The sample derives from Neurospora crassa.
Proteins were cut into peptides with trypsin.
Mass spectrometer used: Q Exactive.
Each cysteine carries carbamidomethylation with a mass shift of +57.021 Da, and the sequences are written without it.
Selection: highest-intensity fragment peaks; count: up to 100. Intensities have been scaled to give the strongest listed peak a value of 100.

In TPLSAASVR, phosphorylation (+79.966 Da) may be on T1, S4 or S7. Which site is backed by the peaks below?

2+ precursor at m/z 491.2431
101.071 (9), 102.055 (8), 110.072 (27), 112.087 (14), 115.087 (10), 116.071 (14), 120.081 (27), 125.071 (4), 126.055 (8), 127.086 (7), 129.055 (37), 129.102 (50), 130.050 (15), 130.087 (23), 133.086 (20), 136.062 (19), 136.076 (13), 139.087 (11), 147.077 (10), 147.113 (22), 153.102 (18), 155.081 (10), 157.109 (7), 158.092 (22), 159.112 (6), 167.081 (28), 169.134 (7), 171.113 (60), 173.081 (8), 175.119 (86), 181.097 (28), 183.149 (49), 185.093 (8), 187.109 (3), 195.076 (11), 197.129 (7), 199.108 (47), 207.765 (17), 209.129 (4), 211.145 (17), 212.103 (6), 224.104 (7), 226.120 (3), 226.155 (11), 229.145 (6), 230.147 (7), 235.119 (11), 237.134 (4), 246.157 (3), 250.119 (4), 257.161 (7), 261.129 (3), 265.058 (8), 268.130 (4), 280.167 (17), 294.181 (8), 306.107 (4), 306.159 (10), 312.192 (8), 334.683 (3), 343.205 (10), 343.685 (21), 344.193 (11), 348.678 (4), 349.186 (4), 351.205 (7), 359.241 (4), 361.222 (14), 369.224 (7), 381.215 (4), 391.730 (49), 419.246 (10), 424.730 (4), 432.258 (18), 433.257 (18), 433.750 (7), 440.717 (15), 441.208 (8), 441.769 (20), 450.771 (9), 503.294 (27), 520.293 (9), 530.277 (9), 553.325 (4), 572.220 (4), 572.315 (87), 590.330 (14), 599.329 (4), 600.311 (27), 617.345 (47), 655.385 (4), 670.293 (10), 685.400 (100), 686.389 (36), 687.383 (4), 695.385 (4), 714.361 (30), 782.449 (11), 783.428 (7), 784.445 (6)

Looking at b2 at 199.108, y8²⁺ at 440.717 and y6 at 670.293, the match is with S4, not with T1. The site that agrees with y3 at 361.222, y4 at 432.258 and y5 at 503.294 is S4 and not S7. The peptide is TPLS[Phospho]AASVR; the site is S4.

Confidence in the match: 0.99
Ion assignments: 685.40 -> y7-H3PO4, 572.32 -> y6-H3PO4, 175.12 -> y1, 171.11 -> a2, 391.73 -> y8-H3PO4²⁺, 199.11 -> b2, 181.10 -> b2-H2O, 503.29 -> y5, 158.09 -> y1-NH3, 432.26 -> y4, 440.72 -> y8²⁺, 361.22 -> y3, 112.09 -> Imm-R-NH3, 344.19 -> y3-NH3, 782.45 -> y8-H3PO4, 670.29 -> y6, 343.21 -> y3-H2O, 294.18 -> b3-H2O, 312.19 -> b3, 257.16 -> y2-NH3, 157.11 -> y1-H2O, 381.22 -> b4-H3PO4